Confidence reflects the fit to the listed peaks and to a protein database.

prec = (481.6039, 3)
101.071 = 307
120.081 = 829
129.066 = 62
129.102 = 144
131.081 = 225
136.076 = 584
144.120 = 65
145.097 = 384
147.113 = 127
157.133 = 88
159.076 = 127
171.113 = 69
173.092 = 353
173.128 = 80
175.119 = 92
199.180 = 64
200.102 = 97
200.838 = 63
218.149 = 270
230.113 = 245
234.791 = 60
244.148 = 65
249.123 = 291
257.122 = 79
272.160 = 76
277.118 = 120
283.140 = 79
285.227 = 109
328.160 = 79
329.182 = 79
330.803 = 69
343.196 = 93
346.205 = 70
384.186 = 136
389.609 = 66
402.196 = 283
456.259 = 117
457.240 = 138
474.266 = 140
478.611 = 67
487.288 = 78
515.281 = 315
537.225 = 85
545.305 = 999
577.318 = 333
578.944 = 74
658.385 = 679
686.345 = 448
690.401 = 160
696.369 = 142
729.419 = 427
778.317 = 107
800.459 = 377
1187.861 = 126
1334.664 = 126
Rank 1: TATQIQAALAQQAK
Confidence: 99%
Mods: none
Theoretical neutral mass: 1441.7889 Da
Precursor mass error: +0.7 ppm
Bond coverage: 11 of 13
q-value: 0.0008
Precursor neutral mass: 1441.790 Da
Residues the ladder does not order: T1-A2, T3-Q4
Assigned peaks: 101.071 Imm-Q, 129.102 y1-H2O, 145.097 a2, 147.113 y1, 173.092 b2, 200.102 int QA, 218.149 y2, 230.113 int TQ, 257.122 int QQ, 328.160 int AQQ, 329.182 y3-NH3, 343.196 int TQI, 346.205 y3, 384.186 b4-H2O, 402.196 b4, 457.240 y4-NH3, 474.266 y4, 487.288 a5, 515.281 b5, 545.305 y5, 658.385 y6, 696.369 b7-H2O, 729.419 y7, 800.459 y8

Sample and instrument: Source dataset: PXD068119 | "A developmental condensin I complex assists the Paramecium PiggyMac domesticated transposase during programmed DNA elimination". This sample is of Paramecium tetraurelia origin. Digested with trypsin. MS instrument: timsTOF Pro 2.